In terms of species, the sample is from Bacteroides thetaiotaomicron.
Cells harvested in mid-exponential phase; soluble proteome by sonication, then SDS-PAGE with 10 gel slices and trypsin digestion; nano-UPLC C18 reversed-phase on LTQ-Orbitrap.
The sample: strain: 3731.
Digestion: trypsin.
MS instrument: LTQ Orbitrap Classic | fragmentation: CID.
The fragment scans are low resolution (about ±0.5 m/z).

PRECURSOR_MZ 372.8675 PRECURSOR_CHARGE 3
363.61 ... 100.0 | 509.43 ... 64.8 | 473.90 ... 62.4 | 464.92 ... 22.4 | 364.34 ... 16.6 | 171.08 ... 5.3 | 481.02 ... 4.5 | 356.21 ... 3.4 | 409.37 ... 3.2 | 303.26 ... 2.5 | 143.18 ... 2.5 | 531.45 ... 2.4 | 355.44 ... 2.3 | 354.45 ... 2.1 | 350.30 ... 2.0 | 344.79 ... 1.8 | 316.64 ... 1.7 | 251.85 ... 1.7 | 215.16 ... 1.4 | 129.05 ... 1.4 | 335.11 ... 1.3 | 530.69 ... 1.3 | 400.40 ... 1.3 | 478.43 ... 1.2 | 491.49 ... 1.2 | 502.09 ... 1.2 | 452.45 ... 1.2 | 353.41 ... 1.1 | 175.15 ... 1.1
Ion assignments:
303.26 → y3 +VGK
409.37 → y8 2+
473.90 → y9 2+ +E
509.43 → y10 2+ +A
171.08 → b2 +VA
356.21 → y4-H2O
464.92 → y9-H2O 2+
143.18 → a2
363.61 → b7-H2O 2+ or b7-NH3 2+
Best candidate: VAEEADKAVGK
Confidence in the match: 99%
Could also be: none
Molecular formula: C47H81N13O18
Share of listed intensity explained: 85%
Backbone bonds with an ion: 4 of 10
Residues the ladder does not order: E4-A8, V9-K11